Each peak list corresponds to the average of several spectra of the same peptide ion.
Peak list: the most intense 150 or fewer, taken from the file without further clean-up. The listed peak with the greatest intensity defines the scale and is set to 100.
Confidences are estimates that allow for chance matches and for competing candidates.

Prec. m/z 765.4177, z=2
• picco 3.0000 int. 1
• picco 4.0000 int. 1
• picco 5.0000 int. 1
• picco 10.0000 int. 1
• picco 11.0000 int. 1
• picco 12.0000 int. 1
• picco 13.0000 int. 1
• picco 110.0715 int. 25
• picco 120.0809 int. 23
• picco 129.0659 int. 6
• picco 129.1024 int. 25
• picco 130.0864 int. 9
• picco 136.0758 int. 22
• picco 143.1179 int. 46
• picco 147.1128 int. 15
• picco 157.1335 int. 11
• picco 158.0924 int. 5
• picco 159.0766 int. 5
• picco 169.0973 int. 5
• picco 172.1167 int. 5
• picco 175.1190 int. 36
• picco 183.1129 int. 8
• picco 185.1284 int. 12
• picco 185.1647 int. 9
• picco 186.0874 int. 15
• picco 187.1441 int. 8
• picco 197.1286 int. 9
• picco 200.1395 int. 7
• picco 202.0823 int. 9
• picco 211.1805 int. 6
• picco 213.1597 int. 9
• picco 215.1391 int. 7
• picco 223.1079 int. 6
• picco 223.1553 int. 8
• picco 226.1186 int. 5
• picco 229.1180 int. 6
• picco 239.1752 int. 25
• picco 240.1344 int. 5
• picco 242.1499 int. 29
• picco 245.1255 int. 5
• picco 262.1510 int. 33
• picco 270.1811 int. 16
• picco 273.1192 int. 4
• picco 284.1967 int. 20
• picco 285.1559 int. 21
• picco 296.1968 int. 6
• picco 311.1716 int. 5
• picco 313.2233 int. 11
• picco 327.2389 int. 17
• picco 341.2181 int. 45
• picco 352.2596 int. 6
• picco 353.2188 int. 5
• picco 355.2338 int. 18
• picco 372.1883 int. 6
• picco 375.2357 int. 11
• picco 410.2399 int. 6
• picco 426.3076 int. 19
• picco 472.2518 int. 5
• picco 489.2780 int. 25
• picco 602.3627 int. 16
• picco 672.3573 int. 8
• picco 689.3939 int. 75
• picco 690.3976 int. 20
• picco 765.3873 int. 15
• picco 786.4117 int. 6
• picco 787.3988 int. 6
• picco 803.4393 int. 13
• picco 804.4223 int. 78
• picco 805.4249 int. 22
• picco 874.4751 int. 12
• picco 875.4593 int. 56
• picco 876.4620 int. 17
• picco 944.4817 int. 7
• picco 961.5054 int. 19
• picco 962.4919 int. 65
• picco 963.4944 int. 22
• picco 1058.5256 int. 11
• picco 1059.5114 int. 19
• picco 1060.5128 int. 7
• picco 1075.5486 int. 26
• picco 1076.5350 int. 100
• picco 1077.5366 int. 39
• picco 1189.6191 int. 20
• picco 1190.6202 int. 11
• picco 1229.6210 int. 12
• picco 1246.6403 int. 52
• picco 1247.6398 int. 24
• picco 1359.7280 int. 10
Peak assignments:
  175.1190 y1 +R
  262.1510 y2 +S
  375.2357 y3 +I
  489.2780 y4 +N
  602.3627 y5 +I
  689.3939 y6 +S
  804.4223 y7 +N[Deamidated]
  875.4593 y8 +A
  962.4919 y9 +S
  1076.5350 y10 +N
  1189.6191 y11 +L
  1246.6403 y12 +G
  1359.7280 y13 +L
  284.1967 b3 +VAL
  341.2181 b4 +G
  158.0924 y1-NH3
  245.1255 y2-NH3
  472.2518 y4-NH3
  786.4117 y7-H2O
  787.3988 y7-NH3
  944.4817 y9-H2O
  1058.5256 y10-H2O
  1059.5114 y10-NH3
  1229.6210 y12-NH3
  143.1179 a2
  313.2233 a4
  157.1335 AL-CO internal
  159.0766 SA internal
  185.1284 AL internal
  202.0823 NS internal
  242.1499 ALG internal
  273.1192 NSA internal
  285.1559 GLN internal
  355.2338 ALGL internal
  372.1883 GLNS internal
  690.3976 y6 isotope
  805.4249 y7 isotope
  876.4620 y8 isotope
  963.4944 y9 isotope
  1060.5128 y10-NH3 isotope
  1077.5366 y10 isotope
  1190.6202 y11 isotope
  1247.6398 y12 isotope
ID: VALGLNSAN[Deamidated]SINISR - high; else VALGLN[Deamidated]SANSINISR - very low
Mods: deamidation on N9 | Calculated monoisotopic mass: 1528.8209 Da | Explained intensity: 70% | Bond coverage: 13 of 14 | Organism: Escherichia coli

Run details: The sample derives from Escherichia coli. Precursors were fragmented using HCD.